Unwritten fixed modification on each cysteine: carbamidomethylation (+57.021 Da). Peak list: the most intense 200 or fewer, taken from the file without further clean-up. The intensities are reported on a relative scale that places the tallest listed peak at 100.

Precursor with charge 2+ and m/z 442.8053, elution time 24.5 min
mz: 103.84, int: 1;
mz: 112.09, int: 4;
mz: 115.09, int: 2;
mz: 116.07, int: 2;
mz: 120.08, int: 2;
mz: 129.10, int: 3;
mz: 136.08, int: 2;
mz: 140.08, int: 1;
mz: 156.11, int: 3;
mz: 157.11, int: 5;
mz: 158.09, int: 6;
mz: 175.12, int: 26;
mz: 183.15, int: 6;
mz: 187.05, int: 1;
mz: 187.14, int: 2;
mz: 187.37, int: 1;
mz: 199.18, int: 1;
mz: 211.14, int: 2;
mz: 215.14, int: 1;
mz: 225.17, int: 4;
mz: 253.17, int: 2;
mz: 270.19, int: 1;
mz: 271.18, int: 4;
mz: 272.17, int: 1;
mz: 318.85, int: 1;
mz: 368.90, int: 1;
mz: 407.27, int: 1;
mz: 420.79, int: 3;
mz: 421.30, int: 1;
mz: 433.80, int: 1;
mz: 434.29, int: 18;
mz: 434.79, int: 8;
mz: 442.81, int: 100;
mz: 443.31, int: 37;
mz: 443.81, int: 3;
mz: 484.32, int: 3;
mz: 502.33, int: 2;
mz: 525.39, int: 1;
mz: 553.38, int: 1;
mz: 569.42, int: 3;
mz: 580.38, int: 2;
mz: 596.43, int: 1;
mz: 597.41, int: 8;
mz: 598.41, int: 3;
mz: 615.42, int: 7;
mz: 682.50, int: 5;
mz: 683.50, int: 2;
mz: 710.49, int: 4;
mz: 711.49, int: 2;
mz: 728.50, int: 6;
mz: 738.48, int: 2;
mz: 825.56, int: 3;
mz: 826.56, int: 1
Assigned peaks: 175.12 = y1 +R, 502.33 = y4 +TIL, 615.42 = y5 +L, 728.50 = y6 +I, 270.19 = b2 +RI, 484.32 = b4 +LT, 597.41 = b5 +I, 710.49 = b6 +L, 157.11 = y1-H2O, 158.09 = y1-NH3, 271.18 = y2-NH3, 253.17 = b2-NH3, 580.38 = b5-NH3, 569.42 = a5, 682.50 = a6, 433.80 = parent-H2O^2, 434.29 = parent-NH3^2, 442.81 = parent^2, 187.14 = internal-LT-CO, 215.14 = internal-LT, 112.09 = immonium R-NH3, 434.79 = parent-NH3^2+i, 443.31 = parent^2+i, 443.81 = parent^2+2i, 598.41 = b5+i, 683.50 = a6+i, 711.49 = b6+i
Top candidate: RILTILR
Assignment confidence: near certain
Elemental formula: C40H77N13O9
Mass error: -0.8 ppm
Matched intensity: 84%
Cleavages seen: 6 of 6
Stretches of unproven order: none

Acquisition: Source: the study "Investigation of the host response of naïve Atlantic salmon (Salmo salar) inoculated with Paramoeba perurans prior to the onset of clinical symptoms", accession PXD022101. Sample organism: Salmo salar. The sample: material: blood serum. The digest was prepared with trypsin. Instrument and fragmentation method: Q Exactive, HCD.